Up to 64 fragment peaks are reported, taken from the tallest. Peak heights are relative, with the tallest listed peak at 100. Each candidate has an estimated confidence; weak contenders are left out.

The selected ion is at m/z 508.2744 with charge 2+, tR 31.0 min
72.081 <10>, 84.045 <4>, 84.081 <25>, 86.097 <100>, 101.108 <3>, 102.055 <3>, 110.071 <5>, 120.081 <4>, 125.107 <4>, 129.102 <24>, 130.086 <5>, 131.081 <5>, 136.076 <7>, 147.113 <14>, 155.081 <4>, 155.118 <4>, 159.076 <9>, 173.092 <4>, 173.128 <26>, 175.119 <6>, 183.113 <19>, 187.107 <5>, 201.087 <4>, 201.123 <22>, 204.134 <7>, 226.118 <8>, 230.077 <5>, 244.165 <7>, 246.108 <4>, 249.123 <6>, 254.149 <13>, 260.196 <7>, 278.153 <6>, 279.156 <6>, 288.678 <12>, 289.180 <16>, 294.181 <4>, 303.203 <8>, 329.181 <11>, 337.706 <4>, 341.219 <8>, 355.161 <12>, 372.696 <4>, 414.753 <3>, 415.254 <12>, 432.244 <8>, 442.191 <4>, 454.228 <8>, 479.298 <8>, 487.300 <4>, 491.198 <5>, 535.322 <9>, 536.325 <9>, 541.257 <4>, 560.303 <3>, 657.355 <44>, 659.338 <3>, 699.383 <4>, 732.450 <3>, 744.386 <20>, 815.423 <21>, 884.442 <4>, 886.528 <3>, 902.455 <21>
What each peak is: 147.113 y1; 204.134 y2; 303.203 y3; 432.244 y4; 560.303 y5; 657.355 y6; 329.181 y6++; 744.386 y7; 372.696 y7++; 815.423 y8; 902.455 y9; 201.123 b2; 129.102 y1-H2O; 130.086 y1-NH3; 187.107 y2-NH3; 884.442 y9-H2O; 183.113 b2-H2O; 254.149 b3-H2O; 173.128 a2; 244.165 a3; 131.081 internal SA-CO; 159.076 internal SA; 226.118 internal PQ; 246.108 internal SAS; 355.161 internal PQE; 442.191 internal SPQE; 454.228 internal PQEV; 72.081 imm V; 84.045 imm E-H2O; 84.081 imm K-NH3; 86.097 imm L/I; 101.108 imm K; 102.055 imm E
Top hit: LSASPQEVGK
Chance of being right: 0.99
Elemental formula: C43H74N12O16 | Theoretical neutral mass: 1014.5346 Da | Mass error: -0.3 ppm | Bond coverage: 9 of 9 | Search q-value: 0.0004 | Protein match: Reticulon-4 (Rtn4, Q99P72) | Position in protein: 765-774 | Taxon: Mus musculus | Order not fixed by the main ion series: none

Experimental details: Sampled organism(s): Mus musculus. Conditions of this sample: material: whole brain; genotype: wild type (Grb2 fl/fl control). Protein digestion was performed with trypsin. These are HCD spectra acquired on Q Exactive Plus.